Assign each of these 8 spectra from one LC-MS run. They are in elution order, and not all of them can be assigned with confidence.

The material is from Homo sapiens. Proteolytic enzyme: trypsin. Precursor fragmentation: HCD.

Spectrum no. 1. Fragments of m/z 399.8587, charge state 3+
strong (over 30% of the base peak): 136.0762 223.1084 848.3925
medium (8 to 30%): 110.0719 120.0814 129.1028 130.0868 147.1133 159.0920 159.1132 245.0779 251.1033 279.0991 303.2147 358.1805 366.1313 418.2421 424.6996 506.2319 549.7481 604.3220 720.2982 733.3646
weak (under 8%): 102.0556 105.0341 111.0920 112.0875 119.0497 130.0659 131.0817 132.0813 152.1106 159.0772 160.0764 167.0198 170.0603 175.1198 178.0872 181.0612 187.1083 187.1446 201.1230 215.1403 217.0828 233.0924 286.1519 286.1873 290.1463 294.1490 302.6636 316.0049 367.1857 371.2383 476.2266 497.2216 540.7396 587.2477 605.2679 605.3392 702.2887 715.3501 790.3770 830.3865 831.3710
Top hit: VSYDEWN(deam)RK, 0.99
Theoretical neutral mass: 1196.5462 Da
Precursor error: +6.7 ppm
Backbone bonds with an ion: 8 of 8
Observed mass: 1196.554 Da
Identified fragments:
102.0556 imm(E)
112.0875 imm(R-NH3)
129.1028 y1-H2O+
130.0868 y1-NH3+
136.0762 imm(Y)
147.1133 y1+
152.1106 y2++
159.0920 imm(W)
159.1132 a2+
187.1083 b2+
217.0828 DE-CO internal
223.1084 SY-CO internal
233.0924 SY-H2O internal
245.0779 DE internal
251.1033 SY internal
279.0991 YD internal
286.1873 y2-NH3+
294.1490 y4-NH3++
302.6636 y4++
303.2147 y2+
358.1805 y5-H2O++
366.1313 SYD internal
367.1857 y5++
418.2421 y3+
424.6996 y6++
497.2216 y7-H2O++
506.2319 y7++
540.7396 y8-H2O++
549.7481 y8++
604.3220 y4+
715.3501 y5-H2O+
733.3646 y5+
830.3865 y6-H2O+
831.3710 y6-NH3+
848.3925 y6+

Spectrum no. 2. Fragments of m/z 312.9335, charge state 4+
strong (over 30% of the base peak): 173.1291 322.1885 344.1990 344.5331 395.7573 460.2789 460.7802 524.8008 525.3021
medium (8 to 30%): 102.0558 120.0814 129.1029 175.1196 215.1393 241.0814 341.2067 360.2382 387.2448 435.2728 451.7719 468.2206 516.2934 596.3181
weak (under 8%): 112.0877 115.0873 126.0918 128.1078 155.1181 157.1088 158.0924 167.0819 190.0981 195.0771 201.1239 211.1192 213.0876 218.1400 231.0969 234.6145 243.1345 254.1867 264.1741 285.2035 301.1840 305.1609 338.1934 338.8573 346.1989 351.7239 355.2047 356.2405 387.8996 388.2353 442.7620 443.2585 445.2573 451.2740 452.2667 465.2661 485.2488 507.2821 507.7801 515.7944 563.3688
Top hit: SLEEARKIFR, 0.99
Theoretical neutral mass: 1247.6986 Da
Precursor error: +5.0 ppm
Backbone bonds with an ion: 9 of 9
Observed mass: 1247.705 Da
Identified fragments:
102.0558 imm(E)
112.0877 imm(R-NH3)
120.0814 imm(F)
157.1088 y1-H2O+
158.0924 y1-NH3+
173.1291 a2+
175.1196 y1+
201.1239 b2+
215.1393 LE-CO internal
218.1400 y3++
243.1345 LE internal
264.1741 y6+++
285.2035 RK internal
305.1609 y2-NH3+
322.1885 y2+
351.7239 y5-NH3++
356.2405 ARK internal
360.2382 y5++
387.2448 y6-NH3++
387.8996 y9+++
395.7573 y6++
435.2728 y3+
451.2740 y7-H2O++
451.7719 y7-H2O++ 13C
460.2789 y7++
460.7802 y7++ 13C
515.7944 y8-H2O++
524.8008 y8++
525.3021 y8++ 13C
563.3688 y4+

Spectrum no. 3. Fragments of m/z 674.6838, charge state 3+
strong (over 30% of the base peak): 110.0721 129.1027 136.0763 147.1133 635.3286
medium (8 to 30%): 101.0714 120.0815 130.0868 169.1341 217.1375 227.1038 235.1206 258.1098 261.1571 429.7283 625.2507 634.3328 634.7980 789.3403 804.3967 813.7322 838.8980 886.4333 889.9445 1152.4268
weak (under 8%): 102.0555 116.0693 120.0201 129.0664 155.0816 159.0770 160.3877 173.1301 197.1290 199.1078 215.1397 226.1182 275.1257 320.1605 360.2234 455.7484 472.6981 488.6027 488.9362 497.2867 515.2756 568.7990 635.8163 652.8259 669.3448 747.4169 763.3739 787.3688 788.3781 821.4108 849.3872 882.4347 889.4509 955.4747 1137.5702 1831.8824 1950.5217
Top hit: LMQEREVPEYLHHVNK, 0.99
Theoretical neutral mass: 2021.0153 Da
Precursor error: +7.1 ppm
Backbone bonds with an ion: 10 of 15
Observed mass: 2021.030 Da
Identified fragments:
101.0714 imm(Q)
102.0555 imm(E)
110.0721 imm(H)
129.1027 y1-H2O+
130.0868 y1-NH3+
136.0763 imm(Y)
147.1133 y1+
217.1375 a2+
261.1571 y2+
360.2234 y3+
455.7484 y7++
497.2867 y4+
568.7990 y9++
634.3328 y5+
747.4169 y6+
763.3739 b12++
787.3688 b6+
886.4333 b7+
889.4509 y14++
889.9445 y14++ 13C

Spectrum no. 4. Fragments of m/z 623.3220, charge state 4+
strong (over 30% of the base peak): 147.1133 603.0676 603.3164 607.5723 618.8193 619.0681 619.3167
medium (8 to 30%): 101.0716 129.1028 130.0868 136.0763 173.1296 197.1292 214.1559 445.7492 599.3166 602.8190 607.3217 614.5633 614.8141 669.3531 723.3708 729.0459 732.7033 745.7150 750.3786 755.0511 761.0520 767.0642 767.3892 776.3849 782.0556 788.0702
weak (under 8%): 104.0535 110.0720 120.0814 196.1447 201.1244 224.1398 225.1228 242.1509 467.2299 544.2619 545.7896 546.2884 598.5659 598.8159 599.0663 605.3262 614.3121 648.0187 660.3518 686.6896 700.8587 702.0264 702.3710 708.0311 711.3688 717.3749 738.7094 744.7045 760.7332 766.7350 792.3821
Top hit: QLQDEM(ox)LRRVDAENRLQTMK, 0.90
Theoretical neutral mass: 2489.2479 Da
Precursor error: +4.4 ppm
Backbone bonds with an ion: 6 of 19
Observed mass: 2489.259 Da
Identified fragments:
101.0716 a1+
104.0535 imm(M)
129.1028 y1-H2O+
130.0868 y1-NH3+
147.1133 y1+
214.1559 a2+
224.1398 b2-H2O+
225.1228 b2-NH3+
242.1509 b2+
445.7492 y7++
467.2299 b4-H2O+
545.7896 y9++
546.2884 y9++ 13C
603.3164 y5-NH3+
607.3217 p-CH4SO++++
607.5723 p-CH4SO++++ 13C
618.8193 p-H2O++++
619.0681 p-NH3++++
619.3167 p-NH3++++ 13C
669.3531 y16+++
700.8587 b11++
750.3786 y18+++
782.0556 b19+++
788.0702 y19+++
792.3821 b13-NH3++

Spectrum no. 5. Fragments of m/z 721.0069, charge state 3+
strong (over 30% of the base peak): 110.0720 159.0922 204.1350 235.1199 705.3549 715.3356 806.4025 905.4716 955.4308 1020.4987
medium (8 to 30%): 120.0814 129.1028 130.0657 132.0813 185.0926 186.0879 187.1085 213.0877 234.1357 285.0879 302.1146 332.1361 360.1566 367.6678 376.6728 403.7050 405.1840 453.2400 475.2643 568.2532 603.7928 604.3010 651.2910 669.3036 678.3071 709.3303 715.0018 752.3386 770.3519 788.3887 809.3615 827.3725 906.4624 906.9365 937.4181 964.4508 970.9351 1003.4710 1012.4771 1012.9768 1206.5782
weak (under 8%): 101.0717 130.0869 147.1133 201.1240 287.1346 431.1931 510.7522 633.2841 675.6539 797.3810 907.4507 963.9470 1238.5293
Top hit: HPDFATTGQWDVTTERDGK, 0.99
Theoretical neutral mass: 2159.9872 Da
Precursor error: +5.4 ppm
Backbone bonds with an ion: 15 of 18
Observed mass: 2159.999 Da
Identified fragments:
101.0717 imm(Q)
110.0720 imm(H)
120.0814 imm(F)
129.1028 y1-H2O+
130.0869 y1-NH3+
147.1133 y1+
159.0922 imm(W)
185.0926 PD-CO internal
186.0879 GQ internal
187.1085 y2-NH3+
201.1240 VT internal
204.1350 y2+
213.0877 PD internal
235.1199 b2+
287.1346 TGQ internal
302.1146 WD internal
332.1361 b3-H2O+
360.1566 PDF internal
376.6728 b7-H2O++
403.7050 y7++
405.1840 b8-H2O++
431.1931 PDFA internal
453.2400 y8++
475.2643 y4+
510.7522 y9++
568.2532 b5+
603.7928 y10++
604.3010 y5+
651.2910 b6-H2O+
669.3036 b6+
678.3071 b12++
705.3549 y6+
715.0018 p-H2O+++
715.3356 p-NH3+++
752.3386 b7-H2O+
770.3519 b7+
788.3887 y7-H2O+
797.3810 y14++
806.4025 y7+
809.3615 b8-H2O+
827.3725 b8+
905.4716 y8+
937.4181 b9-H2O+
955.4308 b9+
963.9470 y17++
964.4508 y17++ 13C
970.9351 b17-NH3++
1003.4710 y9-NH3+
1012.4771 y18++
1012.9768 y18++ 13C
1020.4987 y9+
1206.5782 y10+
1238.5293 b11-H2O+

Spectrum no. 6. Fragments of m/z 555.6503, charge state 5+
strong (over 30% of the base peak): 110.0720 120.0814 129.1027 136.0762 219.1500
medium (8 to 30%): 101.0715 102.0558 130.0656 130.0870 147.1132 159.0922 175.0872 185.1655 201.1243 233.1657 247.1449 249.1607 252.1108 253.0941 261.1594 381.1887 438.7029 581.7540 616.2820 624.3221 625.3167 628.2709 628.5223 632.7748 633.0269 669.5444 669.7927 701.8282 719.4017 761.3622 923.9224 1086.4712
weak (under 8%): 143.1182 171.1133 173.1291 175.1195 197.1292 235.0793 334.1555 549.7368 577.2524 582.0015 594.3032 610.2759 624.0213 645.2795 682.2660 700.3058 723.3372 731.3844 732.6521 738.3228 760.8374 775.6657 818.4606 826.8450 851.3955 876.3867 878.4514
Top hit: VFWENHDPTQGMRQGN(deam)DHGTQYR, 0.60; alternatively VFWENHDPTQGMRQ(deam)GNDHGTQYR, 0.25
Observed mass: 2773.215 Da
Identified fragments, assuming the first:
101.0715 imm(Q)
102.0558 imm(E)
110.0720 imm(H)
120.0814 imm(F)
136.0762 imm(Y)
159.0922 imm(W)
175.1195 y1+
219.1500 a2+
247.1449 b2+
252.1108 NH internal
253.0941 HD internal
334.1555 FW internal
381.1887 y6++
438.7029 y7++
616.2820 y16+++
700.3058 y18+++
738.3228 y19+++
760.8374 y13++
761.3622 y6+
923.9224 y16++

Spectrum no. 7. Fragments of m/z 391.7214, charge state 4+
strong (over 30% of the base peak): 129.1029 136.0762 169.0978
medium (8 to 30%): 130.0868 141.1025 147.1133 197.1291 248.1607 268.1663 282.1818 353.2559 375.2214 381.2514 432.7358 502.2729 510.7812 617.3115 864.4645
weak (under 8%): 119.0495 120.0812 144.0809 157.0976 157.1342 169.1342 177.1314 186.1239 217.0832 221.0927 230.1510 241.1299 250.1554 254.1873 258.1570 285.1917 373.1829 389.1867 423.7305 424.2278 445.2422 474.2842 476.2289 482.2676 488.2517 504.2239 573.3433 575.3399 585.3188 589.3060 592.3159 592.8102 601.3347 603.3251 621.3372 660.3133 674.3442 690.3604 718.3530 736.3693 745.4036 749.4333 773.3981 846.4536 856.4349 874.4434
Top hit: VPAIYGVDTRMLTK, 0.99
Theoretical neutral mass: 1562.8490 Da
Precursor error: +4.8 ppm
Backbone bonds with an ion: 9 of 13
Observed mass: 1562.856 Da
Identified fragments:
129.1029 y1-H2O+
130.0868 y1-NH3+
136.0762 imm(Y)
141.1025 PA-CO internal
147.1133 y1+
157.0976 GV internal
169.0978 PA internal
169.1342 a2+
197.1291 b2+
217.0832 DT internal
221.0927 YG internal
230.1510 y2-H2O+
248.1607 y2+
250.1554 b3-H2O+
258.1570 TR internal
268.1663 b3+
282.1818 PAI internal
353.2559 a4+
373.1829 DTR internal
375.2214 y6++
381.2514 b4+
423.7305 y7-H2O++
424.2278 y7-H2O++ 13C
432.7358 y7++
482.2676 y8++
504.2239 DTRM internal
510.7812 y9++
573.3433 a6+
592.3159 y10++
601.3347 b6+
749.4333 y6+
846.4536 y7-H2O+
864.4645 y7+

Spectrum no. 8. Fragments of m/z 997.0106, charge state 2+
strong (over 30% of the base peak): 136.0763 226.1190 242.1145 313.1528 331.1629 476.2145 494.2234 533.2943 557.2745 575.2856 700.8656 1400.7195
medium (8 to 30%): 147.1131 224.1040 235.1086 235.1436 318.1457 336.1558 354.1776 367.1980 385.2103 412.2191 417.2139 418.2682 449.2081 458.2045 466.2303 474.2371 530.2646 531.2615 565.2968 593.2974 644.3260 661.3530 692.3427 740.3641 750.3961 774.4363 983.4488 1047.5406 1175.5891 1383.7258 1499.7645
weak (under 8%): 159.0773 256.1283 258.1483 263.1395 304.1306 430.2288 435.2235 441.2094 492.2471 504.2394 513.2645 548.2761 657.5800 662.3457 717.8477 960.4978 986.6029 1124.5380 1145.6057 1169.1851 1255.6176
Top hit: GTTAYVPQQSWIQN(deam)GTIK, 0.99
Theoretical neutral mass: 1991.9953 Da
Precursor error: +5.7 ppm
Backbone bonds with an ion: 12 of 17
Observed mass: 1992.007 Da
Identified fragments:
136.0763 imm(Y)
147.1131 y1+
159.0773 b2+
226.1190 PQ internal
235.1086 AY internal
235.1436 YV-CO internal
242.1145 b3-H2O+
263.1395 YV internal
313.1528 b4-H2O+
318.1457 TAY-H2O internal
331.1629 b4+
336.1558 TAY internal
354.1776 PQQ internal
418.2682 y4+
435.2235 TAYV internal
441.2094 PQQS internal
466.2303 a5+
476.2145 b5-H2O+
494.2234 b5+
533.2943 y5+
565.2968 a6+
575.2856 b6-H2O+
593.2974 b6+
644.3260 y6-NH3+
661.3530 y6+
692.3427 y12-NH3++
700.8656 y12++
750.3961 y13++
774.4363 y7+
960.4978 y8+
1047.5406 y9+
1175.5891 y10+
1400.7195 y12+
1499.7645 y13+